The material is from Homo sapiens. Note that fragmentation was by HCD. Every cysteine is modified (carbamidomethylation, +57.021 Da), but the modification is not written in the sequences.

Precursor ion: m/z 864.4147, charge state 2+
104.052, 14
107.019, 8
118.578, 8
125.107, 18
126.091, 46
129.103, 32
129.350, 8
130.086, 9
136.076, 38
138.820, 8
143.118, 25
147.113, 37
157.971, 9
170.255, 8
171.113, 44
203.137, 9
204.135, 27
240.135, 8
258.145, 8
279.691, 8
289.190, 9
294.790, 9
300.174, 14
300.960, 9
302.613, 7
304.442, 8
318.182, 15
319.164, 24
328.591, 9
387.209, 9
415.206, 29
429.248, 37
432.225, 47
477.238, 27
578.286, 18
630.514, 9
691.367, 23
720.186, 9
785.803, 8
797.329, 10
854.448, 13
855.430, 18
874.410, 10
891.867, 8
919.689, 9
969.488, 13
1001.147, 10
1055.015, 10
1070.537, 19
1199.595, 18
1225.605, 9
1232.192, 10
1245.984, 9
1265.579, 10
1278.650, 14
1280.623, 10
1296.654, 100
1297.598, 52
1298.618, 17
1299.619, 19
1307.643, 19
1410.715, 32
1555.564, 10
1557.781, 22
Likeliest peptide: [+42.0106]-KFNPETDYLTGTDGK [99%]
Modified residues: acetylation on the N-terminus | Elemental formula: C76H114N18O28 | Theoretical neutral mass: 1726.8050 Da | Source protein: Aconitate hydratase, mitochondrial (ACO2, Q99798) | Species: Homo sapiens | Order not shown by the fragments: P4-D7, G11-T12
Peaks accounted for: {"432.23": "b3", "171.11": "b1", "136.08": "Imm-Y", "147.11": "y1", "129.10": "y1-H2O", "415.21": "b3-NH3", "477.24": "y5", "204.14": "y2", "143.12": "a1", "319.16": "y3", "691.37": "y7", "578.29": "y6", "318.18": "b2", "300.17": "b2-H2O", "874.41": "b7", "130.09": "y1-NH3"}